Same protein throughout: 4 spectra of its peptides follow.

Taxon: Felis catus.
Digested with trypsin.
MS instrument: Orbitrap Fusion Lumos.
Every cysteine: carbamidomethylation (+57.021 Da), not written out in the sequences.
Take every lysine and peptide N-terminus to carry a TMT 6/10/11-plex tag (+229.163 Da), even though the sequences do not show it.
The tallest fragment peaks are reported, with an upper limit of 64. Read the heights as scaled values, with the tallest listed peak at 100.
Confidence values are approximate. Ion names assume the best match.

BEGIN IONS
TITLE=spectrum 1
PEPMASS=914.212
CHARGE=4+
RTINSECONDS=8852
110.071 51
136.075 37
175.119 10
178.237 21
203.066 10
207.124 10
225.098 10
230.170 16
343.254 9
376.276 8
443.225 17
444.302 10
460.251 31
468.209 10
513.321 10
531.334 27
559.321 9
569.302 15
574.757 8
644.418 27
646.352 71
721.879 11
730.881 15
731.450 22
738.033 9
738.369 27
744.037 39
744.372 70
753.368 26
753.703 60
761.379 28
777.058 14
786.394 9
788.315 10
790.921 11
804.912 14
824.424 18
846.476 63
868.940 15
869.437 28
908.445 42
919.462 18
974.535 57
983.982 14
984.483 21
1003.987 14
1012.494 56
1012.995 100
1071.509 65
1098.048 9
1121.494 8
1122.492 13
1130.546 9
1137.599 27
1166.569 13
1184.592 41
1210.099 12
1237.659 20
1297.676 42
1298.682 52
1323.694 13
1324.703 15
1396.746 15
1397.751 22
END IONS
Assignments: {"175.119": "y1+", "460.251": "y4+", "559.321": "y5+", "646.352": "y6+", "761.379": "y7+", "908.445": "y8+", "1071.509": "y9+", "1184.592": "y10+", "1297.676": "y11+", "1396.746": "y12+", "343.254": "b1+", "444.302": "b2+", "531.334": "b3+", "644.418": "b4+", "731.450": "b5+", "846.476": "b6+", "974.535": "b7+", "1137.599": "b8+", "1323.694": "b10+", "730.881": "b11++", "868.940": "b13++", "919.462": "b14++", "983.982": "b15++", "1012.494": "b16++", "753.368": "b18+++", "786.394": "b19+++", "443.225": "y4-NH3+", "513.321": "b3-H2O+", "721.879": "b11-H2O++", "1003.987": "b16-NH3++", "203.066": "internal-SD", "225.098": "internal-SH", "110.071": "immonium H", "136.075": "immonium Y", "230.170": "tag ion", "753.703": "b18+++ isotope", "869.437": "b13++ isotope", "984.483": "b15++ isotope", "1012.995": "b16++ isotope", "1298.682": "y11+ isotope", "1324.703": "b10+ isotope", "1397.751": "y12+ isotope"}
Match: LTSLSDQYVSHFETEGPHVLLYFDSVPTSR
Probability correct: 0.99
Lower-ranked matches: nothing close

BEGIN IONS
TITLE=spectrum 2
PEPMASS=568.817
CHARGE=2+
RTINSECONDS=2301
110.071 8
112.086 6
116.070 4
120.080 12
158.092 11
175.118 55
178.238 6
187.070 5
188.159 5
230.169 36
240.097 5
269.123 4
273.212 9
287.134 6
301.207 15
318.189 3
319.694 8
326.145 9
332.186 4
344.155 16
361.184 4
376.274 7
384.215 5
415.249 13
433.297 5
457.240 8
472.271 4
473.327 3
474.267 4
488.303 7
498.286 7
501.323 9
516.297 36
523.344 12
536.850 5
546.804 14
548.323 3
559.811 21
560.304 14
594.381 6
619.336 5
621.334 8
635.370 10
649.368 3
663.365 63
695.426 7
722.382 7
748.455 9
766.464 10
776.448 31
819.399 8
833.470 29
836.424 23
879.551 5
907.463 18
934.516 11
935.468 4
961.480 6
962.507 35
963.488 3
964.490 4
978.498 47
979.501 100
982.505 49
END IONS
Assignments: {"175.118": "y1+", "361.184": "y3+", "474.267": "y4+", "621.334": "y5+", "722.382": "y6+", "836.424": "y7+", "301.207": "b1+", "415.249": "b2+", "516.297": "b3+", "663.365": "b4+", "776.448": "b5+", "833.470": "b6+", "962.507": "b7+", "158.092": "y1-NH3+", "287.134": "y2-NH3+", "344.155": "y3-NH3+", "457.240": "y4-NH3+", "819.399": "y7-NH3+", "498.286": "b3-H2O+", "273.212": "a1+", "488.303": "a3+", "635.370": "a4+", "748.455": "a5+", "934.516": "a7+", "559.811": "precursor-H2O++", "560.304": "precursor-NH3++", "187.070": "internal-GE", "112.086": "immonium R-NH3", "120.080": "immonium F", "230.169": "tag ion"}
Match: ANTFLGER
Probability correct: 0.99
Lower-ranked matches: nothing close

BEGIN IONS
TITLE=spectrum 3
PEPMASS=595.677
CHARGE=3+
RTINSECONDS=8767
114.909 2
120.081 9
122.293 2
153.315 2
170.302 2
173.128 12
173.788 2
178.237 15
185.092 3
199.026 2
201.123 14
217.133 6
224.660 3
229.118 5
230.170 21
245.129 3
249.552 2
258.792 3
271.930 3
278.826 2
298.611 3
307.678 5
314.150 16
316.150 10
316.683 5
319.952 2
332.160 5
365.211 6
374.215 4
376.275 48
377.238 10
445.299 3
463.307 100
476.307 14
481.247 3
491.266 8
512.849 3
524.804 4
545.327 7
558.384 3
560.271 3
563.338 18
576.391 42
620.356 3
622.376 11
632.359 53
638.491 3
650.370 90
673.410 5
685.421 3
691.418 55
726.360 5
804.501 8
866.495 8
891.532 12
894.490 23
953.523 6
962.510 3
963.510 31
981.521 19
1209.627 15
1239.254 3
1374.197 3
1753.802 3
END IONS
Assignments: {"376.275": "y1+", "463.307": "y2+", "576.391": "y3+", "691.418": "y4+", "804.501": "y5+", "891.532": "y6+", "377.238": "b1+", "476.307": "b2+", "563.338": "b3+", "650.370": "b4+", "894.490": "b6+", "981.521": "b7+", "1209.627": "b9+", "445.299": "y2-H2O+", "558.384": "y3-H2O+", "673.410": "y4-H2O+", "545.327": "b3-H2O+", "632.359": "b4-H2O+", "963.510": "b7-H2O+", "622.376": "a4+", "866.495": "a6+", "953.523": "a7+", "173.128": "internal-SL-CO", "185.092": "internal-SP", "201.123": "internal-SL", "217.133": "internal-PF-CO", "229.118": "internal-LD", "245.129": "internal-PF", "314.150": "internal-SPF-H2O", "316.150": "internal-SLD", "332.160": "internal-SPF", "560.271": "internal-PFSLD", "120.081": "immonium F", "230.170": "tag ion"}
Match: FVSSPFSLDLSK
Probability correct: 0.99
Lower-ranked matches: nothing close

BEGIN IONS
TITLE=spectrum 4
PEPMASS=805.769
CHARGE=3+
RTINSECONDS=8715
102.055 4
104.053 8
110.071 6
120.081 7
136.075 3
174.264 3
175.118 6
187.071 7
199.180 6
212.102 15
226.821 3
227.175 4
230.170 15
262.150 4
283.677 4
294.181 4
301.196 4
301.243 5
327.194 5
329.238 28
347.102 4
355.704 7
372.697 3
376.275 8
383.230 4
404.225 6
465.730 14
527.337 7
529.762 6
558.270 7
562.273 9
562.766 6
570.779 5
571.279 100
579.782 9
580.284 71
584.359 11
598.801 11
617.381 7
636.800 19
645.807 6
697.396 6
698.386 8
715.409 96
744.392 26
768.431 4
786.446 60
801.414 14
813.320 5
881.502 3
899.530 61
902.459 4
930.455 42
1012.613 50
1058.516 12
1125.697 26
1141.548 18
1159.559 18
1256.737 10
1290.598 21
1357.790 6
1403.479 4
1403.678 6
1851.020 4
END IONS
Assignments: {"175.118": "y1+", "262.150": "y2+", "404.225": "y4+", "715.409": "y7+", "786.446": "y8+", "899.530": "y9+", "1012.613": "y10+", "1125.697": "y11+", "1256.737": "y12+", "1357.790": "y13+", "329.238": "b1+", "527.337": "b3+", "584.359": "b4+", "744.392": "b5+", "801.414": "b6+", "930.455": "b7+", "1058.516": "b8+", "1159.559": "b9+", "1290.598": "b10+", "1403.678": "b11+", "697.396": "y7-H2O+", "698.386": "y7-NH3+", "768.431": "y8-H2O+", "1141.548": "b9-H2O+", "301.243": "a1+", "902.459": "a7+", "187.071": "internal-GE", "199.180": "internal-IL-CO", "227.175": "internal-IL", "347.102": "internal-CGE", "383.230": "internal-LAPT", "102.055": "immonium E", "104.053": "immonium M", "230.170": "tag ion"}
Match: VPTGCGEQTMILLAPTLAASR
Probability correct: 0.99
Lower-ranked matches: nothing close

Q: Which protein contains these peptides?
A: C4a anaphylatoxin (A0ABI7YU38).